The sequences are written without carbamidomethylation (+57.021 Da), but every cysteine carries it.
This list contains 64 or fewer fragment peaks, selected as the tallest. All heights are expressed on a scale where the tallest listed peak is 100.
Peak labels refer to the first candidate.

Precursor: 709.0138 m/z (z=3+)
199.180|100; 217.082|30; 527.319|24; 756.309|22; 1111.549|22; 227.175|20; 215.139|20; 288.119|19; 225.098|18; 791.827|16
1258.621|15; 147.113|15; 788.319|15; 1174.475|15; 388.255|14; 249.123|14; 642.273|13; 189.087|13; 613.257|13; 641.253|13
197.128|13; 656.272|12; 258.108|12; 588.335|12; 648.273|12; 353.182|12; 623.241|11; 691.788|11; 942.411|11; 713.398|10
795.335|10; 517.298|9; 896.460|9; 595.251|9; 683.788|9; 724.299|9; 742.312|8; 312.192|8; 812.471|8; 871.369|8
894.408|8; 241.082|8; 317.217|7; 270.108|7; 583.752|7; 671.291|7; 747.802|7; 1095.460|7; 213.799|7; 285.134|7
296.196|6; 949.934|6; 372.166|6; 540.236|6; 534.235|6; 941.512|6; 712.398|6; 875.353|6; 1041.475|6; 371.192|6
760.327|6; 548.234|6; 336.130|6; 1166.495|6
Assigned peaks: 147.11 -> y1 +K; 317.22 -> y3 +VA; 388.26 -> y4 +A; 517.30 -> y5 +E; 588.34 -> y6 +A; 896.46 -> y9 +GNH; 1111.55 -> y11 +SQ; 1258.62 -> y12 +F; 949.93 -> y18++; 227.18 -> b2 +LI; 296.20 -> b3-H2O; 199.18 -> a2; 270.11 -> internal-SEA-H2O; 288.12 -> internal-SEA; 371.19 -> internal-AEAV; 372.17 -> internal-SHF
Sequence: LISEAESHFSQGNHAEAVAK
Estimated confidence: 90%
Mods: none
Monoisotopic mass: 2124.0236 Da
Bond coverage: 9 of 19
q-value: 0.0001
Source protein: [PIN+] prion protein RNQ1 (RNQ1, P25367)
Residues: 6-25
Observed mass: 2124.020 Da

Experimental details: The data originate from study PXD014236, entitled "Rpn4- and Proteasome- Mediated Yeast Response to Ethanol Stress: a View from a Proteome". The sample is from Saccharomyces cerevisiae. Recorded for this sample: medium: YPD. The proteins had been digested by trypsin. The measurements were made on Q Exactive HF.